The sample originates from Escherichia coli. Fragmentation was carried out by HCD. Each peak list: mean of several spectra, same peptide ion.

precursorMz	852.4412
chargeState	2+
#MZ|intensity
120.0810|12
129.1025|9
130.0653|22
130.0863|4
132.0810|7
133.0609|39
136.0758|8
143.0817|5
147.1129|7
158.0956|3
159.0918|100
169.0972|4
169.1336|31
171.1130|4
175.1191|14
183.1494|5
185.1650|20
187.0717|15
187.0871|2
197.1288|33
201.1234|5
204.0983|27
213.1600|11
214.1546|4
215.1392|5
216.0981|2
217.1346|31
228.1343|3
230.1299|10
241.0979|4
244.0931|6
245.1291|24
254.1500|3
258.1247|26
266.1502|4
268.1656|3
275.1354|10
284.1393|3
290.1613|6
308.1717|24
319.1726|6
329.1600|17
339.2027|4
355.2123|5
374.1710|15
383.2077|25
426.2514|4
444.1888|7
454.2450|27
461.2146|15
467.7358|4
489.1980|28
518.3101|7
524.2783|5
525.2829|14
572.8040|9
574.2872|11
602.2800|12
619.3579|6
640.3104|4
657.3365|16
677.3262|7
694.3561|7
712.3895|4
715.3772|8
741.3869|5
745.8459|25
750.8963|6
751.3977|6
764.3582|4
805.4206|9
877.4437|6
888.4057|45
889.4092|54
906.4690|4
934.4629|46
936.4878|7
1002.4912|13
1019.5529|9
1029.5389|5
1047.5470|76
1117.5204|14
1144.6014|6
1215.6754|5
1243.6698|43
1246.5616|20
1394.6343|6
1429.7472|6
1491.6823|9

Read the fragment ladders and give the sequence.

Precursor neutral mass is 1702.868 Da (m/z 852.4412, charge state 2+).

y series (read from the C-terminus; start 19.018, water plus a proton):
y1 133.0609: +114.0431 = N
y2 204.0983: +71.0374 = A
y3 275.1354: +71.0371 = A
y4 461.2146: +186.0792 = W
y6 657.3365: +196.1219 = a gap (could be P + V, in either order)
How far from the last y ion to MH+? 1046.54 = an unassigned stretch

With a proton (1.007) as the starting point, the b ladder from the N-terminus reads:
b2 171.1130: +170.1057 = a gap (could be A + V, or G + L/I, in either order)
b3 308.1717: +137.0587 = H
b5 518.3101: +210.1384 = a gap (could be L/I + P, in either order)
b6 619.3579: +101.0478 = T
b ion 805.4206: +186.0627 = a gap (could be W, or A + D, or E + G, in either order)
b ion 934.4629: +129.0423 = E
b ion 1047.5470: +113.0841 = L/I
b ion 1144.6014: +97.0544 = P
b ion 1243.6698: +99.0684 = V
b ion 1429.7472: +186.0774 = W
Last b ion to whole peptide (MH+, less water): 256.12 = possibly Q + Q

Result: [170.1057 Da]H[210.1384 Da]T[186.0627 Da]ELPVWAAN, incomplete where a mass is shown. Leu and Ile weigh the same, so both are written L.

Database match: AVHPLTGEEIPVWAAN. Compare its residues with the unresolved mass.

Gap 170.1057 -> AV (170.106)
Gap 210.1384 -> PL (210.137)
Gap 186.0627 -> GE (186.064)
Total: 1702.868 Da calculated, 1702.868 Da from the precursor.

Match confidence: very high
Peak labels: 133.0609 y1, 159.0918 W immonium, 171.1130 b2, 187.0717 y2-NH3, 204.0983 y2, 275.1354 y3, 290.1613 b3-H2O, 308.1717 b3, 329.1600 WAA internal, 383.2077 PVW internal, 444.1888 y4-NH3, 454.2450 PVWA internal, 461.2146 y4, 467.7358 b9 2+, 518.3101 b5, 524.2783 b10 2+, 525.2829 PVWAA internal, 572.8040 b11 2+, 619.3579 b6, 640.3104 y6-NH3, 657.3365 y6, 715.3772 b13 2+, 750.8963 b14 2+, 751.3977 b14 2+ iso1, 805.4206 b8, 906.4690 a9, 934.4629 b9, 1019.5529 a10, 1029.5389 b10-H2O, 1047.5470 b10, 1144.6014 b11, 1215.6754 a12, 1243.6698 b12, 1429.7472 b13